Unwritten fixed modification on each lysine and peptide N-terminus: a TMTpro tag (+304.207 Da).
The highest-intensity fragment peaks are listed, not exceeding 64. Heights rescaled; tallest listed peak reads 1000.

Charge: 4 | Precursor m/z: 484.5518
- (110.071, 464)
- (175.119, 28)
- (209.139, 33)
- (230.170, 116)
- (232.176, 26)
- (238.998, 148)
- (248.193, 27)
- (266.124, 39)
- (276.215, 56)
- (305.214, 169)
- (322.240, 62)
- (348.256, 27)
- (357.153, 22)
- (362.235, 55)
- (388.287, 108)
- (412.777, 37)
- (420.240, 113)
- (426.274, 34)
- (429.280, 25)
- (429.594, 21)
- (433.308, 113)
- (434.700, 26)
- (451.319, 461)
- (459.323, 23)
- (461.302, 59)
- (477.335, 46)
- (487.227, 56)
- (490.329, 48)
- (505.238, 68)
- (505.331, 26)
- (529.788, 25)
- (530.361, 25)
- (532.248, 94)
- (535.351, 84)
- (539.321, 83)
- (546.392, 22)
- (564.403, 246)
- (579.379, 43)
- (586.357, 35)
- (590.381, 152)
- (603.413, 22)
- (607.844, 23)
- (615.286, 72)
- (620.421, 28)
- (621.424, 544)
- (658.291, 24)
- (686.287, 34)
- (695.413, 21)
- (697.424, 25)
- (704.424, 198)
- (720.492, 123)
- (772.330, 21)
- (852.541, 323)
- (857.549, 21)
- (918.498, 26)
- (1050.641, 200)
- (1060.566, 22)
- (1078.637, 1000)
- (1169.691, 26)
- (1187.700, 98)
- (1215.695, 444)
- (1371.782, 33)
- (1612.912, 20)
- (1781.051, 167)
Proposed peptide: DKPEHVGLK
Confidence: 0.99
PTMs: only the fixed ones
Formula: C69[13C]21H150N16[15N]6O23
Monoisotopic mass: 1934.1771 Da
Precursor mass error: +0.5 ppm
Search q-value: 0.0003
Precursor neutral mass: 1934.178 Da
Order not shown by the fragments: P3-E4
Peak assignments:
- (110.071, 464) [immonium H]
- (175.119, 28) [n/a]
- (209.139, 33) [n/a]
- (230.170, 116) [n/a]
- (232.176, 26) [n/a]
- (238.998, 148) [n/a]
- (248.193, 27) [n/a]
- (266.124, 39) [n/a]
- (276.215, 56) [n/a]
- (305.214, 169) [whole tag]
- (322.240, 62) [n/a]
- (348.256, 27) [n/a]
- (357.153, 22) [n/a]
- (362.235, 55) [n/a]
- (388.287, 108) [n/a]
- (412.777, 37) [n/a]
- (420.240, 113) [b1]
- (426.274, 34) [n/a]
- (429.280, 25) [y5++]
- (429.594, 21) [n/a]
- (433.308, 113) [y1-H2O]
- (434.700, 26) [n/a]
- (451.319, 461) [y1]
- (459.323, 23) [n/a]
- (461.302, 59) [n/a]
- (477.335, 46) [n/a]
- (487.227, 56) [n/a]
- (490.329, 48) [n/a]
- (505.238, 68) [n/a]
- (505.331, 26) [n/a]
- (529.788, 25) [n/a]
- (530.361, 25) [internal KP]
- (532.248, 94) [n/a]
- (535.351, 84) [n/a]
- (539.321, 83) [n/a]
- (546.392, 22) [y2-H2O]
- (564.403, 246) [y2]
- (579.379, 43) [n/a]
- (586.357, 35) [n/a]
- (590.381, 152) [n/a]
- (603.413, 22) [y3-H2O]
- (607.844, 23) [n/a]
- (615.286, 72) [n/a]
- (620.421, 28) [n/a]
- (621.424, 544) [y3]
- (658.291, 24) [n/a]
- (686.287, 34) [n/a]
- (695.413, 21) [n/a]
- (697.424, 25) [n/a]
- (704.424, 198) [n/a]
- (720.492, 123) [y4]
- (772.330, 21) [n/a]
- (852.541, 323) [b2]
- (857.549, 21) [y5]
- (918.498, 26) [n/a]
- (1050.641, 200) [a4]
- (1060.566, 22) [n/a]
- (1078.637, 1000) [b4]
- (1169.691, 26) [n/a]
- (1187.700, 98) [a5]
- (1215.695, 444) [b5]
- (1371.782, 33) [b7]
- (1612.912, 20) [n/a]
- (1781.051, 167) [n/a]

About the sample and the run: The analysed material came from Mus musculus. Sample conditions: strain: C57BL/6J; genotype: wild type; mixed in run: ages 6, 15, 24 and 30 months. The proteins had been digested by trypsin. Acquisition instrument: Orbitrap Fusion Lumos.